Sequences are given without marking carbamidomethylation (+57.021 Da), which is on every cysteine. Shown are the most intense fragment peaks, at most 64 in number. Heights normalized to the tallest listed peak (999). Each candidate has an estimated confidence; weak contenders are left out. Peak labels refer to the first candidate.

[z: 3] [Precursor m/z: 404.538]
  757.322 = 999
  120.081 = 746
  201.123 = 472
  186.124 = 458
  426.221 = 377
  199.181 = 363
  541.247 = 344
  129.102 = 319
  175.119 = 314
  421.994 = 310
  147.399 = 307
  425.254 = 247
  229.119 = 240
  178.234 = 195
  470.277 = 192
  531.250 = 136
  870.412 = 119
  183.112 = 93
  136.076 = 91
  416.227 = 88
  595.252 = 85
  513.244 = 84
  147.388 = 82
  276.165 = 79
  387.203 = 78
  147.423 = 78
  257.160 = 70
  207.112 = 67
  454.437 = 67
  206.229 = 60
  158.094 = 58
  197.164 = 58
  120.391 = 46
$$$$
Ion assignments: 175.119 is y1; 426.221 is y4; 541.247 is y5; 757.322 is y7; 870.412 is y8; 229.119 is b2; 158.094 is y1-NH3; 201.123 is a2
Match: LDLISEDGGHR, probability 99%
Modifications: none
Molecular formula: C50H82N16O19
Calculated mass: 1210.5942 Da
Explained intensity: 40%
Cleavages seen: 6 of 10
Protein: xanthine dehydrogenase (LOC113497732, A0A7E5VYN6)
Protein positions: 399-409
Protein's organism: Trichoplusia ni

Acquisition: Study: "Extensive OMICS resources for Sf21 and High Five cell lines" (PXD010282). Species in the dataset: Spodoptera frugiperda and Trichoplusia ni. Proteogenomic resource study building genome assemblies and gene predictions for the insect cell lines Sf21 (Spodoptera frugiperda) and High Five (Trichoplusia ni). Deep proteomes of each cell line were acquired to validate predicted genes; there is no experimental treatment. Sample conditions: strain: High Five; material: cells; extract: tryptic peptides, high pH reversed-phase prefractionated; method: MaxQuant Andromeda peak list, HCD FTMS. The proteins had been digested by trypsin. Note that fragments of known charge are reported as if singly charged.